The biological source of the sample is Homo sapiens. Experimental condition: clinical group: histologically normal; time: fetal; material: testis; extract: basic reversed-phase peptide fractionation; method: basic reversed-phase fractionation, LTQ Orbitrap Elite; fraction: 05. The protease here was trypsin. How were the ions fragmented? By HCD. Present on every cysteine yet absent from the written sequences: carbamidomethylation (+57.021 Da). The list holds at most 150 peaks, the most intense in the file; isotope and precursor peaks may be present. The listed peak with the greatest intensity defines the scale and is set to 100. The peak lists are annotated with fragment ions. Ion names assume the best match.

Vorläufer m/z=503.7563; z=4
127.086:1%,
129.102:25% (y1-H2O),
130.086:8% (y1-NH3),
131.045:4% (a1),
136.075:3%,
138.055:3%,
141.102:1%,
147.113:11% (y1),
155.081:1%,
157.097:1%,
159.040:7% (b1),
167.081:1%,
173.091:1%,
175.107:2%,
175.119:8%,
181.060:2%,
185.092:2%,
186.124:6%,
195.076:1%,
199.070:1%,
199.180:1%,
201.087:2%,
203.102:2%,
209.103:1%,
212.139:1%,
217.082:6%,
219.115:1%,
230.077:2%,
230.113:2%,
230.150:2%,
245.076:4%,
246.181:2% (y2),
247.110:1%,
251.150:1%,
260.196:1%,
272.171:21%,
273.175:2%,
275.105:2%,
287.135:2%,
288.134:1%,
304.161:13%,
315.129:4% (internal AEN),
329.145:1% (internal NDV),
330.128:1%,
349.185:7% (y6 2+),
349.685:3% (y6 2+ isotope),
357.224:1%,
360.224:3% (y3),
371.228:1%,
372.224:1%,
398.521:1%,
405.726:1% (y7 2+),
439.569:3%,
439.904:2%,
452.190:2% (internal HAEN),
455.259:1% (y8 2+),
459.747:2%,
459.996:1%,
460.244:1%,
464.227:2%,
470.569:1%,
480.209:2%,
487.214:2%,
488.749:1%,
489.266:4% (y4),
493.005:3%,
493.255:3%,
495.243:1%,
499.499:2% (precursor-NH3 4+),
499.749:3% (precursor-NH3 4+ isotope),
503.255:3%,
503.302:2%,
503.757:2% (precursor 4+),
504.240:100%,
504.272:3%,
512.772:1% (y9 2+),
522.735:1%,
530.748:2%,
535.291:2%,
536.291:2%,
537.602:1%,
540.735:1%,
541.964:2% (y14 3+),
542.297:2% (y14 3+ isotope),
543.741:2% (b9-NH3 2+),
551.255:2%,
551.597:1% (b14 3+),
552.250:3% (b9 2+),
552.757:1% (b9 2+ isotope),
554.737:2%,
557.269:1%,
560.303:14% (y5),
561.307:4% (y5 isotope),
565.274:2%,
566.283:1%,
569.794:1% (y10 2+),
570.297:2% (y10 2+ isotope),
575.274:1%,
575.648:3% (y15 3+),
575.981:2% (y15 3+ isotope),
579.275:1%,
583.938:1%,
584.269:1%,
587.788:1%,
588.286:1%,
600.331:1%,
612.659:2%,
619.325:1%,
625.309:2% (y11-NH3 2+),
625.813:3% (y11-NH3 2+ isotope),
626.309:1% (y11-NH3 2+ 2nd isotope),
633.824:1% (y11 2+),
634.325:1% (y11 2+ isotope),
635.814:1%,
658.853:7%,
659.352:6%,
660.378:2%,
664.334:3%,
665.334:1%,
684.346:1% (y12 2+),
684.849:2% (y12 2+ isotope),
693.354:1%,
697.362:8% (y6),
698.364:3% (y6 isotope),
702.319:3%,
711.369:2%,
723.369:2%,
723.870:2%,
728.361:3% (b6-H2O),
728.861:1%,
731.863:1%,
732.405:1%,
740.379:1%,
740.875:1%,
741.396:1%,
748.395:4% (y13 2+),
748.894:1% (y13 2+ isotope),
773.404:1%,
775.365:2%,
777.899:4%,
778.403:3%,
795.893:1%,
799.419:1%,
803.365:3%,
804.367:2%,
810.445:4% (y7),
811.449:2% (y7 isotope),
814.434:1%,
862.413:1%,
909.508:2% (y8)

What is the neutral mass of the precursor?
The neutral mass is 2010.996 Da, from (m/z − 1.00728) × 4.

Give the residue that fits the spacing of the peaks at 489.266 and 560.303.
gap=71.037; residue=alanine (A); residue mass=71.037

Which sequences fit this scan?
(carb)-DETKKTQNDVLHAENVK - 0.99

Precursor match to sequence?
The calculated m/z equals 503.7565; accordingly, the error equals -0.5 ppm.